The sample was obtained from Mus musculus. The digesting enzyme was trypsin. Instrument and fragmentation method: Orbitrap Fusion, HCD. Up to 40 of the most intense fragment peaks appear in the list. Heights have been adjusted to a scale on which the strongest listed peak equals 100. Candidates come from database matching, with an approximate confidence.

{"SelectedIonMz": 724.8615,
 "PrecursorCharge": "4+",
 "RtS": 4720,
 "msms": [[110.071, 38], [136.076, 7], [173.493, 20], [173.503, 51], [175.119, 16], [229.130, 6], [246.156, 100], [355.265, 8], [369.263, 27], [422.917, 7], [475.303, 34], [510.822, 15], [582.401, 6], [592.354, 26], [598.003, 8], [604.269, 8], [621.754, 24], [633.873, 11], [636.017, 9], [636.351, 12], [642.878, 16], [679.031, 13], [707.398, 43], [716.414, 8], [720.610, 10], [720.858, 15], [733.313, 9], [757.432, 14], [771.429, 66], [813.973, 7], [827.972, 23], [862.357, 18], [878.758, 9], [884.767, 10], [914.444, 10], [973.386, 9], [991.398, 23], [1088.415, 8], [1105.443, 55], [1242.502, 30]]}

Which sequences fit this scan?
(tmtpro)-K(tmtpro)PDAYTEQLHNEEENEDAR
Est. probability: 99%

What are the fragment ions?
175.12 = y1; 246.16 = y2; 604.27 = y5; 733.31 = y6; 862.36 = y7; 991.40 = y8; 1105.44 = y9; 1242.50 = y10; 621.75 = y10^2+; 369.26 = b1^2+; 475.30 = b3^2+; 510.82 = b4^2+; 592.35 = b5^2+; 642.88 = b6^2+; 707.40 = b7^2+; 771.43 = b8^2+; 827.97 = b9^2+; 598.00 = b10^3+; 636.02 = b11^3+; 679.03 = b12^3+; 229.13 = y2-NH3; 973.39 = y8-H2O; 1088.42 = y9-NH3; 633.87 = b6-H2O^2+; 720.61 = p-NH3^4+; 110.07 = Imm-H; 136.08 = Imm-Y; 636.35 = b11^3+ isotope; 720.86 = p-NH3^4+ isotope

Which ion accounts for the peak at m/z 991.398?
The ion at m/z 991.398 is y8, corresponding to the last 8 residues (EEENEDAR), charge 1+.

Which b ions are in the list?
b1, b3, b4, b5, b6, b7, b8, b9, b10, b11 and b12.